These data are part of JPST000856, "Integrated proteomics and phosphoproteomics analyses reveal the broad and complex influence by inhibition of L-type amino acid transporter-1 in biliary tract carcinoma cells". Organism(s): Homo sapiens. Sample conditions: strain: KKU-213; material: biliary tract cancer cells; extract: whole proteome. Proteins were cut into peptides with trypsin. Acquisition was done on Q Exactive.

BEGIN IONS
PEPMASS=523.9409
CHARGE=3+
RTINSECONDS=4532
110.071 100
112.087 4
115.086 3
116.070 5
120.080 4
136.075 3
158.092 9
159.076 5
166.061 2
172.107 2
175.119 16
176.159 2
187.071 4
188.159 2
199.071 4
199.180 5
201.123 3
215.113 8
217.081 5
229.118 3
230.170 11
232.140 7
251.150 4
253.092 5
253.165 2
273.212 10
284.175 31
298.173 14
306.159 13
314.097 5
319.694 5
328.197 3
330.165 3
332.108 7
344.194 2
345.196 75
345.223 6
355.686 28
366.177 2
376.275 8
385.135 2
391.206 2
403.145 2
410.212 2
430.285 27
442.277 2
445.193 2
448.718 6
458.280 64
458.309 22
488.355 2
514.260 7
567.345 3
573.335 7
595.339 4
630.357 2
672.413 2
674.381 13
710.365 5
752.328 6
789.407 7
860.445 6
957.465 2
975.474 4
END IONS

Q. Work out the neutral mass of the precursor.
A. The value is 1568.801 Da, the product of (m/z − 1.00728) and 3.

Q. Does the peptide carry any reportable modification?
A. Yes, this peptide has a TMT 6/10/11-plex tag on the N-terminus and deamidation on N6.

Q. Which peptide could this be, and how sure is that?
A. [TMT6plex]-DLHDAN[Deamidated]TDLIGR
Match confidence: 99%

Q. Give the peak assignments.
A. 110.07 = imm. H, 112.09 = imm. R-NH3, 158.09 = y1-NH3, 159.08 = int. DA-CO, 175.12 = y1, 187.07 = int. DA, 199.07 = int. N[Deamidated]T-H2O, 201.12 = int. DL-CO, 215.11 = y2-NH3, 217.08 = int. N[Deamidated]T, 229.12 = int. DL, 230.17 = cleaved tag, 232.14 = y2, 251.15 = int. LH, 253.09 = int. HD, 298.17 = b3++, 314.10 = int. N[Deamidated]TD-H2O, 328.20 = y3-NH3, 330.17 = int. TDL, 332.11 = int. N[Deamidated]TD, 345.20 = b1, 345.22 = y3, 355.69 = b4++, 366.18 = int. LHD, 391.21 = b5++, 403.15 = int. DAN[Deamidated]T, 430.29 = a2, 445.19 = int. N[Deamidated]TDL, 448.72 = b6++, 458.28 = b2, 458.31 = y4, 567.35 = a3, 573.34 = y5, 595.34 = b3, 674.38 = y6, 710.37 = b4, 789.41 = y7, 860.45 = y8, 957.47 = y9-H2O, 975.47 = y9

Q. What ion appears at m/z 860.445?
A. Peak at m/z 860.445, assigned y8: the last 8 residues (ANTDLIGR), charge 1+.

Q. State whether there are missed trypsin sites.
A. No missed sites.